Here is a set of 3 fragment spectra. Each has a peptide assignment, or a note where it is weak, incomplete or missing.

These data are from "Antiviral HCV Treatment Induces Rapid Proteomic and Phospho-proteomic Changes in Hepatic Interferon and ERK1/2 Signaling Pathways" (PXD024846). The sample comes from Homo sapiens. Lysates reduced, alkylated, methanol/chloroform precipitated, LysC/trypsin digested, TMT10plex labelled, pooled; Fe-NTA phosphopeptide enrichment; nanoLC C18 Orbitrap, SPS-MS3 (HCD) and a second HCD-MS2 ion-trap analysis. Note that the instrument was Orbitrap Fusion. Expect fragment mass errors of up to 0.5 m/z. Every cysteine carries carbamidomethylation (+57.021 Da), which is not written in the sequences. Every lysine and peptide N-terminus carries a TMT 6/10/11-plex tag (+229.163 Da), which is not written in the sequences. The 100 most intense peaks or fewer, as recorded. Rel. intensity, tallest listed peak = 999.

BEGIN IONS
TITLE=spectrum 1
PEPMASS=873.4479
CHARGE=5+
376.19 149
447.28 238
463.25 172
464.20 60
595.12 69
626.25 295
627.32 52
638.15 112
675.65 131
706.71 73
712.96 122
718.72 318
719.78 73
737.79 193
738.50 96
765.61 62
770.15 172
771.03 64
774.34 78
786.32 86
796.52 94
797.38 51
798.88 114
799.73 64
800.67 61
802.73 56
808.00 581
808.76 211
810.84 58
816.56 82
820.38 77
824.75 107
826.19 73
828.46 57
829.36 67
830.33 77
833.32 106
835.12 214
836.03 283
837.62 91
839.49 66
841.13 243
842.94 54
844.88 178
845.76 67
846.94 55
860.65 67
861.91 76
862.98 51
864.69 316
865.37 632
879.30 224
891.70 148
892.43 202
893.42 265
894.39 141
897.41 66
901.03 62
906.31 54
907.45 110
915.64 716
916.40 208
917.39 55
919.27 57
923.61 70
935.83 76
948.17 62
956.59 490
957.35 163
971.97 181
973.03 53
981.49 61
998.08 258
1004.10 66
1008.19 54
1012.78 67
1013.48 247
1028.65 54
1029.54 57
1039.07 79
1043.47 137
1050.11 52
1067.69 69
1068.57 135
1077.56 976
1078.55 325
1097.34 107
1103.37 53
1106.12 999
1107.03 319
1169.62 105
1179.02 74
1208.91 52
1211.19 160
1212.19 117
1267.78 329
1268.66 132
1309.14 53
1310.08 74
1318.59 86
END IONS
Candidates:
1. KLDDQS[Phospho]EDEALELEGPLITPGSGSIYSSPGLYSK (confidence 0.99)
Chemical formula: C181[13C]12H308N40[15N]3O68P; Matched intensity: 35%; Bonds covered: 11 of 33
Labelled peaks:
- y19^2 or b14^2, 1077.56
- y16^2, 915.64
- y15^2, 865.37
- b12^2, 956.59
- b18^2, 1267.78
- y3, 626.25
- y6, 893.42
- y6^2, 447.28
- y17^2, 971.97
- y2, 463.25
- b17^2, 1211.19
- y1, 376.19
- y6 iso1, 894.39
- b12-98^2, 907.45
- y5, 796.52
- b19^2, 1318.59
- b10-98^2, 786.32
- y14^2, 816.56
- y8, 1067.69
- y2 iso1, 464.20
- b11-98^2, 842.94
- y3 iso1, 627.32
- y5 iso1, 797.38

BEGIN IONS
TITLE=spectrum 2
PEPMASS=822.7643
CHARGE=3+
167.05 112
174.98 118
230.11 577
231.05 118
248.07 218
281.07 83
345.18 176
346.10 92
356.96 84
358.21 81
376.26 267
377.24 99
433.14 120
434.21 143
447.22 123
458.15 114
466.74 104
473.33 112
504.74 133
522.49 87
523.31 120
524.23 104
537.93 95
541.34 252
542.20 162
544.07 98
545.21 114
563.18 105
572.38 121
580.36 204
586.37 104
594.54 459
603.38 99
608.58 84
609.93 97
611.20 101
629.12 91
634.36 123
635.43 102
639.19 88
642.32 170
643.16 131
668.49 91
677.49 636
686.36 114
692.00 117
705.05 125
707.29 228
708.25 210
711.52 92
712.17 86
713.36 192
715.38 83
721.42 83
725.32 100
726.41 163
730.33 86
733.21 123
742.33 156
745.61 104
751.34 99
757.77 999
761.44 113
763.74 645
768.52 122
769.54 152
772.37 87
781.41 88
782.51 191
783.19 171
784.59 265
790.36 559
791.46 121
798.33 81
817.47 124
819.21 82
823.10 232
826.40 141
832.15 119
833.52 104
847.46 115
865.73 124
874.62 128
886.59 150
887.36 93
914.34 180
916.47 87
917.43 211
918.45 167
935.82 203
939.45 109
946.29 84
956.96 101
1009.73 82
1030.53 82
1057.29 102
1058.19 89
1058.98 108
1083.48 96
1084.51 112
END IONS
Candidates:
1. DLSTSPKPS[Phospho]PIPS[Phospho]PVLGR (confidence 0.75)
2. DLSTS[Phospho]PKPSPIPS[Phospho]PVLGR (confidence 0.20)
The fragments leave the site open.
Labelled peaks for the leading candidate:
- b9-98^2, 677.49
- b2^2, 230.11
- p-98^3, 790.36
- b7^2, 594.54
- y5, 541.34
- b11-98^2, 782.51
- y3 or b1, 345.18
- y8, 918.45
- b9^2 or b10-98^2, 726.41
- y5-18, 523.31
- b3, 545.21
- y10-98, 1084.51
- b5-18, 715.38

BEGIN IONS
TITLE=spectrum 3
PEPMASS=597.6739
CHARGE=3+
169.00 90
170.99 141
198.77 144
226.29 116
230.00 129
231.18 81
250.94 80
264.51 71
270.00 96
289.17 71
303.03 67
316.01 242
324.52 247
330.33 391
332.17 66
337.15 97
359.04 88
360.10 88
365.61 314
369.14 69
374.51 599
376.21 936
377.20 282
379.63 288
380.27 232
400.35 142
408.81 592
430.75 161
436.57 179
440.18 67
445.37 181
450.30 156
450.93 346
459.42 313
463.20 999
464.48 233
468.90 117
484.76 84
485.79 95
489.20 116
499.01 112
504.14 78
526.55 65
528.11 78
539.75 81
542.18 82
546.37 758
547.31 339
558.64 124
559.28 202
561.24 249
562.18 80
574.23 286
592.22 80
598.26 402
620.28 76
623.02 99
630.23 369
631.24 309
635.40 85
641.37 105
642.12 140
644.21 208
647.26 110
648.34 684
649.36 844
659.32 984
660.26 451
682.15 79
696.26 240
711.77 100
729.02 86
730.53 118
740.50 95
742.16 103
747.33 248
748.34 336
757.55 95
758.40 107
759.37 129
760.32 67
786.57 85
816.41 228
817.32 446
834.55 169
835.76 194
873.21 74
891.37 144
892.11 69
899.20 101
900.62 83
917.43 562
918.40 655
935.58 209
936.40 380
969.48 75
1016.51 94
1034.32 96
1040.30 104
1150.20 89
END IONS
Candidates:
1. FLASVSTVLT[Phospho]SK (confidence 0.85)
2. FLASVSTVLTS[Phospho]K (confidence 0.10)
The fragments leave the site open.
Chemical formula: C73[13C]8H138N15[15N]2O25P; Matched intensity: 35%; Bonds covered: 9 of 11
Labelled peaks for the leading candidate:
- y2, 463.20
- y4-98 or b11-98^2, 659.32
- y1, 376.21
- y3-98, 546.37
- b4, 648.34
- b6-18^2, 408.81
- y4-98^2, 330.33
- y3-98 iso1, 547.31
- b7-18^2, 459.42
- b9^2, 574.23
- b3, 561.24
- b5, 747.33
- b7, 935.58
- y3, 644.21
- b6, 834.55
- y5-98, 758.40
- y4, 757.55
- b3 iso1, 562.18
- a4, 620.28